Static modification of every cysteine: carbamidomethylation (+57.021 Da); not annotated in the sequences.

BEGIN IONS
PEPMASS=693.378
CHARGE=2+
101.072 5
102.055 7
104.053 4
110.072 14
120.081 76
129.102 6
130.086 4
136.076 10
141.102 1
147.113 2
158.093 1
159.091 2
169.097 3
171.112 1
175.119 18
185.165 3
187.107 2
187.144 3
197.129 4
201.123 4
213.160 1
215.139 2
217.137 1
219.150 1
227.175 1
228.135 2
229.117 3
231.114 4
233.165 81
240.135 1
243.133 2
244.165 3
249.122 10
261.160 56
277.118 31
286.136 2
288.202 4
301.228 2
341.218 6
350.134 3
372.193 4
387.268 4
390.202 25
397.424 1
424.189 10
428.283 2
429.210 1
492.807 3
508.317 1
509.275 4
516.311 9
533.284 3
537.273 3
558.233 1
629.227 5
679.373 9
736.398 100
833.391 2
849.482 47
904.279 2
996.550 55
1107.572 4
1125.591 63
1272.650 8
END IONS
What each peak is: 102.055 imm. E; 120.081 imm. F; 136.076 imm. Y; 158.093 y1-NH3; 171.112 internal LG; 175.119 y1; 185.165 internal VL-CO; 201.123 internal EV-CO; 213.160 internal VL; 229.117 internal EV; 233.165 a2; 249.122 internal FE-CO; 261.160 b2; 277.118 internal FE; 288.202 y2; 350.134 internal GYE; 372.193 b3-H2O; 387.268 y3; 390.202 b3; 424.189 internal FEF; 509.275 a4; 516.311 y4; 537.273 b4; 679.373 y5; 736.398 y6; 849.482 y7; 996.550 y8; 1107.572 y9-H2O; 1125.591 y9; 1272.650 y10
Best hit: LFEFLGYEVLR (0.99)
Modified residues: none; Formula: C68H100N14O17; Monoisotopic mass: 1384.7391 Da; Intensity explained: 87%; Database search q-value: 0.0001; Protein match: Arginine--tRNA ligase, cytoplasmic (rars1, Q7ZVF4); Location: 225-235; Taxon: Danio rerio; Observed mass: 1384.741 Da; Order not fixed by the main ion series: none

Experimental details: Source species: Danio rerio. Experimental condition: material: larval heads. Proteins were digested with trypsin. What were the spectra measured on? Q Exactive. Peaks come from MaxQuant's processed lists, in which most multiply charged fragments are given as 1+.